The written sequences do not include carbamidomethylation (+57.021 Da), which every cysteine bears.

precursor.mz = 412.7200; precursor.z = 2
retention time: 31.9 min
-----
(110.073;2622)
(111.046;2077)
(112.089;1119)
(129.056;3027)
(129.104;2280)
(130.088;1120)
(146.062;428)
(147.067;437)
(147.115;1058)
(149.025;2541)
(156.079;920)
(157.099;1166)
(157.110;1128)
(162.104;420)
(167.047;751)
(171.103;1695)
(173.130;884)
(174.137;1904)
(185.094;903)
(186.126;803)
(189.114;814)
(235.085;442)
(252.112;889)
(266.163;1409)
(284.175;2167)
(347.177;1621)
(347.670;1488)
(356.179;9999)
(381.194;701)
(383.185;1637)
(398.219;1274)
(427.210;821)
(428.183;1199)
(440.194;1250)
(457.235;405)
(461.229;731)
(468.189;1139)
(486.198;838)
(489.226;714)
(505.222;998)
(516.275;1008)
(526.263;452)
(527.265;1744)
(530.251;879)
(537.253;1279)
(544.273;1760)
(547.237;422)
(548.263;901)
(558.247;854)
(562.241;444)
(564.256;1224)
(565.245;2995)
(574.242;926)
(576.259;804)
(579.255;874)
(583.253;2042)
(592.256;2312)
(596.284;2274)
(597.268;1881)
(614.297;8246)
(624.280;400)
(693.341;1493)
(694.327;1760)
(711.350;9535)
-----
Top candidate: LPSENHK (prob. 0.99)
PTMs: none; Calculated mass: 823.4188 Da; Error: +8.0 ppm; Bond coverage: 6 of 6; Protein match: Mitochondrial import receptor subunit TOM34 (TOMM34, Q15785); Location: 161-167; Protein's organism: Homo sapiens; Neutral mass: 823.425 Da; Stretches of unproven order: none
Fragment ions: 147.115 [y1] | 284.175 [y2] | 398.219 [y3] | 527.265 [y4] | 614.297 [y5] | 711.350 [y6] | 356.179 [y6^2] | 129.104 [y1-18] | 130.088 [y1-17] | 266.163 [y2-18] | 381.194 [y3-17] | 596.284 [y5-18] | 597.268 [y5-17] | 693.341 [y6-18] | 694.327 [y6-17] | 347.177 [y6-18^2] | 347.670 [y6-17^2] | 157.099 [internal PS-28] | 185.094 [internal PS] | 252.112 [internal NH] | 428.183 [internal PSEN] | 468.189 [internal SENH] | 565.245 [internal PSENH] | 110.073 [H immonium]

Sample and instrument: Taxonomy: Homo sapiens. Dissociation method: HCD.